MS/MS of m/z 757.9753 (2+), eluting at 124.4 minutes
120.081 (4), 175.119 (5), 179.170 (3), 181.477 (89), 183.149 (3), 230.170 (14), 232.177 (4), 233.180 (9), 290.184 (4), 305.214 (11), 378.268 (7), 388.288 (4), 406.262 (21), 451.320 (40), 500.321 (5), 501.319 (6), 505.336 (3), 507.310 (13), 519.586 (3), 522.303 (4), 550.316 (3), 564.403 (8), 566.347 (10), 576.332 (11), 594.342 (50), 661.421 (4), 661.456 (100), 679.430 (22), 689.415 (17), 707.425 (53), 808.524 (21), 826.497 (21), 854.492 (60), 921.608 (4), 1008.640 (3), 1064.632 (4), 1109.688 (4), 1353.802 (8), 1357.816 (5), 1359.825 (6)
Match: [TMTpro]-TTSLFPIK[TMTpro]
Match probability: 99%
Chemical formula: C59[13C]14H121N11[15N]4O18 | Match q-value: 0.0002 | Protein match: Sorting nexin-1 (Snx1, Q9WV80) | Taxon: Mus musculus | Precursor neutral mass: 1513.936 Da
Assignments:
120.081 4 F immonium
175.119 5 ?
179.170 3 ?
181.477 89 ?
183.149 3 ?
230.170 14 ?
232.177 4 ?
233.180 9 ?
290.184 4 ?
305.214 11 whole tag
378.268 7 a1
388.288 4 ?
406.262 21 b1
451.320 40 y1
500.321 5 ?
501.319 6 ?
505.336 3 ?
507.310 13 b2
519.586 3 ?
522.303 4 ?
550.316 3 ?
564.403 8 y2
566.347 10 a3
576.332 11 b3-H2O
594.342 50 b3
661.421 4 ?
661.456 100 y3
679.430 22 a4
689.415 17 b4-H2O
707.425 53 b4
808.524 21 y4
826.497 21 a5
854.492 60 b5
921.608 4 y5
1008.640 3 y6
1064.632 4 b7
1109.688 4 y7
1353.802 8 ?
1357.816 5 ?
1359.825 6 ?

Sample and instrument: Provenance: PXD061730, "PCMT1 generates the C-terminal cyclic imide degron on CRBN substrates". Organisms in this study: Homo sapiens and Mus musculus. Sample details: run type: fraction series; material: hippocampus; tmt channels: wild type and Crbn knockout mice (4 each); fraction: 10. The digestion used trypsin. The instrument was Orbitrap Eclipse, and the fragmentation method was HCD.